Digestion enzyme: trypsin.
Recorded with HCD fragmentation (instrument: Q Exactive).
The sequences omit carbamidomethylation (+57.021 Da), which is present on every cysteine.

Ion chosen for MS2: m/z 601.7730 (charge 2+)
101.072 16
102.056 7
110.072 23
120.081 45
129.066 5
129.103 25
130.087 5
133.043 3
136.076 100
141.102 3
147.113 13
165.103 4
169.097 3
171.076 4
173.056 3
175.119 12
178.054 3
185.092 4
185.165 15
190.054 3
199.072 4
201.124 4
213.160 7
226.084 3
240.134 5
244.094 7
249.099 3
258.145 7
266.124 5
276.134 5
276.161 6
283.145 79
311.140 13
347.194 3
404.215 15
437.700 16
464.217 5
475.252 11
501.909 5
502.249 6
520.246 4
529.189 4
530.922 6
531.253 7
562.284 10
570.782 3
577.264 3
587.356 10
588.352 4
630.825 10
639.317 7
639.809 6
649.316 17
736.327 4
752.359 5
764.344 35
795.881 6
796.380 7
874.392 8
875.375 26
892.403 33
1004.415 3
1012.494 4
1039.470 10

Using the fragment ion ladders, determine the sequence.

Precursor: m/z 601.7730; charge: 2+; neutral mass: 1201.531 Da.

y series | from C-terminus | start H2O + H+ (19.018):
y1 147.113: +128.095 = K
y3 347.194: +200.081 = tentatively A + E, order unknown
y4 404.215: +57.021 = G
y5 475.252: +71.037 = A
y6 562.284: +87.032 = S
y7 649.316: +87.032 = S
y8 764.344: +115.028 = D
y9 892.403: +128.059 = Q
y10 1039.470: +147.067 = F
Last y -> MH+ (whole peptide): 163.07 = Y

Combined: YFQDSSAG<200.081>K. These steps give only the mass of each gap.

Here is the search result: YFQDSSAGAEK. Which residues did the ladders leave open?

AE weighs 200.080, for the gap of 200.081.
The peptide's calculated mass is 1201.525 Da.

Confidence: almost certain
Peak identities:
imm(Y)	136.08
a2	283.15
imm(F)	120.08
y8	764.34
y9	892.40
y9-NH3	875.38
y1-H2O	129.10
y7	649.32
imm(Q)	101.07
y9-H2O++	437.70
y4	404.22
b2	311.14
y1	147.11
y5	475.25
y6	562.28
y10	1039.47
y9-H2O	874.39
imm(E)	102.06
y2-H2O	258.15
int(QD)	244.09
y1-NH3	130.09
int(AG)	129.07
int(FQ)	276.13
y3	347.19